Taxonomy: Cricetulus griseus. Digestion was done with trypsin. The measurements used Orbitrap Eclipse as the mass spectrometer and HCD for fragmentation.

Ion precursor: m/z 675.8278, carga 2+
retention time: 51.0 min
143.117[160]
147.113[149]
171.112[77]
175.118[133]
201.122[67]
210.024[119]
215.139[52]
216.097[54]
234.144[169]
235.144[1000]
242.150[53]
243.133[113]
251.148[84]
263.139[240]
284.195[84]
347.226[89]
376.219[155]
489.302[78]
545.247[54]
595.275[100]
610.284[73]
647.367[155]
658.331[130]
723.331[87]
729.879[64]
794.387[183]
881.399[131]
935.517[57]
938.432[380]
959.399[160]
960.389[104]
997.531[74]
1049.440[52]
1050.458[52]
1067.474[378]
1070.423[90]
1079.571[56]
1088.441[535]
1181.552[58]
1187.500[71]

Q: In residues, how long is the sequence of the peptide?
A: The peptide has 12 residues.

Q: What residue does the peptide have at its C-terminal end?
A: Arginine, written R.

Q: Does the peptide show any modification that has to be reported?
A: None to report.

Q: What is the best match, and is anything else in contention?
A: GLIEGSAQYQER
Conf.: 90%

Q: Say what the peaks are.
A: 143.117 -> a2, 171.112 -> b2, 175.118 -> y1, 216.097 -> int GSA, 284.195 -> b3, 595.275 -> y4, 723.331 -> y5, 794.387 -> y6, 881.399 -> y7, 938.432 -> y8, 1049.440 -> y9-H2O, 1050.458 -> y9-NH3, 1067.474 -> y9

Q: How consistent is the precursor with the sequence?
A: Expected m/z 675.8360; deviation -12.2 ppm.

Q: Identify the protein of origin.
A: Ecdysoneless cell cycle regulator (Ecd, G3I2P4), residues 348 to 359.

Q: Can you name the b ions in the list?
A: b2 and b3.

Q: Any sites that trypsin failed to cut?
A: No.